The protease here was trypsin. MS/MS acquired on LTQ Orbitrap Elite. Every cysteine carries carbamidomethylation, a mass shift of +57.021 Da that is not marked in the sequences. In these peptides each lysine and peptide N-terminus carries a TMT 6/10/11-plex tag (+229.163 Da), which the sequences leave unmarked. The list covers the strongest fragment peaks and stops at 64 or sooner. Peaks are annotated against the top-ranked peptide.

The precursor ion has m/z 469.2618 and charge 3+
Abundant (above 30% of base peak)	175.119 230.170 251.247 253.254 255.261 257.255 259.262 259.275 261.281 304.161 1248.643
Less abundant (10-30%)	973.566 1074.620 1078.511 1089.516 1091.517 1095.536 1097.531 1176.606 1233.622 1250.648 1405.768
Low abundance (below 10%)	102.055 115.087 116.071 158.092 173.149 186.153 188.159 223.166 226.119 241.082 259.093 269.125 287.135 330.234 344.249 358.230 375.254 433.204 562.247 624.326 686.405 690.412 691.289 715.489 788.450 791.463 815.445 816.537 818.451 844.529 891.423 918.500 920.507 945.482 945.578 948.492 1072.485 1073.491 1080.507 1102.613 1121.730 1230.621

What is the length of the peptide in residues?
Length: 7 residues.

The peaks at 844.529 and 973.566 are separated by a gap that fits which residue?
That is a gap of 129.037, so it matches glutamate (E) (residue mass 129.043).

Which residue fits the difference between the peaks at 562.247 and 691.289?
Between the peaks lies a gap of 129.042, matching glutamate (E), for which the residue mass is 129.043.

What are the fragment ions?
175.119 is y1, 304.161 is y2, 433.204 is y3, 562.247 is y4, 691.289 is y5, 358.230 is b1, 715.489 is b2, 844.529 is b3, 973.566 is b4, 1102.613 is b5, 158.092 is y1-NH3, 287.135 is y2-NH3, 330.234 is a1, 816.537 is a3, 945.578 is a4, 1074.620 is a5, 1405.768 is precursor, 102.055 is immonium E, 230.170 is tag ion

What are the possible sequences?
QKEEEER (prob. 0.99)

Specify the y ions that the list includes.
y1, y2, y3, y4 and y5.

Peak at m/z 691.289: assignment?
At m/z 691.289 the ion is y5, which denotes the last 5 residues (EEEER), charge 1+.